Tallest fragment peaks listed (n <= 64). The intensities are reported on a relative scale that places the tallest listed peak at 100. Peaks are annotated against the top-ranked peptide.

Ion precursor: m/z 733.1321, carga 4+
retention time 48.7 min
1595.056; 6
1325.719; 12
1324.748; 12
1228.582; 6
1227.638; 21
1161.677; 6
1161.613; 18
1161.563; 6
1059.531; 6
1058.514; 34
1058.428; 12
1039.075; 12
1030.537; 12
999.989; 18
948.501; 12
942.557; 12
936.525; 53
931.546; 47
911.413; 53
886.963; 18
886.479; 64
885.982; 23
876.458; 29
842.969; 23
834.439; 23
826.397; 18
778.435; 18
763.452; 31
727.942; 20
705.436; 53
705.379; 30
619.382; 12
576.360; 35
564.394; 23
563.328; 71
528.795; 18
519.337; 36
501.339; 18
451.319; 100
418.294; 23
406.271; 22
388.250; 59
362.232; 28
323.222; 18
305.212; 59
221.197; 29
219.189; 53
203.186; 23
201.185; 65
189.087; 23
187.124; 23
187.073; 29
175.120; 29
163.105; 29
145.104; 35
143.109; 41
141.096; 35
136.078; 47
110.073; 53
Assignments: 175.120 [y1], 305.212 [whole tag], 501.339 [b2-H2O], 519.337 [b2], 563.328 [y5], 576.360 [b3], 763.452 [y7], 778.435 [y15(2+)], 885.982 [y17(2+)], 911.413 [b6], 931.546 [y9], 936.525 [y18(2+)], 999.989 [b16(2+)], 1058.514 [b7], 1228.582 [b9-H2O]
Sequences that fit: {"[iTRAQ8plex]-TLGEC[Methylthio]GFTSQTARPQAPATVGLAFR": "90%"}
Modifications: an iTRAQ 8-plex tag on the N-terminus and methylthio (MMTS) blocking on C5
Elemental formula: C120[13C]7H205N36[15N]O38S2
Calculated mass: 2928.4893 Da
Precursor error: +3.4 ppm
Matched intensity: 30%
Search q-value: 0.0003
From protein: Elongin-B (ELOB, Q15370)
Location: 56-80
Measured neutral mass: 2928.499 Da
Order not shown by the fragments: T1-L2, E4-G6, S9-Q10, T11-A16, P17-A18, T19-V20, G21-F24

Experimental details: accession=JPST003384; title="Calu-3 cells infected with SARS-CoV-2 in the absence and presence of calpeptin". Taxon: Homo sapiens. Sample details: strain: Calu-3; material: cells. The digestion used trypsin. The instrument was TripleTOF 5600.